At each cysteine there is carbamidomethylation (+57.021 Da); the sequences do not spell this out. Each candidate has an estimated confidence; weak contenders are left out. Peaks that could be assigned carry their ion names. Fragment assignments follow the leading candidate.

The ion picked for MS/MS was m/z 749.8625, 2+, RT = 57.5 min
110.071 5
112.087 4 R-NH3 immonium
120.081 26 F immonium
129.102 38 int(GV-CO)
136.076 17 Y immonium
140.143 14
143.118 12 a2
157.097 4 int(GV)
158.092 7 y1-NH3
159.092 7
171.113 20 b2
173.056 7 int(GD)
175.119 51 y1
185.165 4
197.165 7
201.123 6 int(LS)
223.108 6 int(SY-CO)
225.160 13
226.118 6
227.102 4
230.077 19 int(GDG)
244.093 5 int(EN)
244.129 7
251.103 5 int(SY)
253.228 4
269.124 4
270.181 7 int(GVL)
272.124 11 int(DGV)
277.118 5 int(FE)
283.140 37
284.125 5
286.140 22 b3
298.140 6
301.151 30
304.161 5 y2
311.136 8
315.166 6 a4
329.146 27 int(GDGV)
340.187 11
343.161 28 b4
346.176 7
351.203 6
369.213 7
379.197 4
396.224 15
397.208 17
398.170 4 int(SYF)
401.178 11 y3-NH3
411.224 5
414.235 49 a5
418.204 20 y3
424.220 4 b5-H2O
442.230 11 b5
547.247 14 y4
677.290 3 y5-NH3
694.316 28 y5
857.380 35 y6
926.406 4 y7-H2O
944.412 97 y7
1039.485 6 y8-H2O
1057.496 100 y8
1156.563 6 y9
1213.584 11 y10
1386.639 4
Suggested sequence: LGDGVLSYFENER, probability 99%
Mods: none
Elemental formula: C66H99N17O23
Mass error: +0.3 ppm
Matched intensity: 76%
Protein: Arf-GAP with Rho-GAP domain, ANK repeat and PH domain-containing protein 1 (ARAP1, Q96P48)
Position in protein: 776-788
Organism: Homo sapiens
Precursor neutral mass: 1497.710 Da
Stretches of unproven order: L1-G2

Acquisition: The specimen is from Homo sapiens. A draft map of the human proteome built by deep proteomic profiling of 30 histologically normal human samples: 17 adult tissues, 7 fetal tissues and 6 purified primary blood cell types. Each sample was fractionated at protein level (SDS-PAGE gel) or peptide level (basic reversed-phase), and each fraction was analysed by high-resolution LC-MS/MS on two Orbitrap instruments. Conditions of this sample: clinical group: histologically normal; time: adult; material: B cells; extract: basic reversed-phase peptide fractionation; method: basic reversed-phase fractionation, LTQ Orbitrap Velos; fraction: 22. The technique used to fragment the peptides was HCD.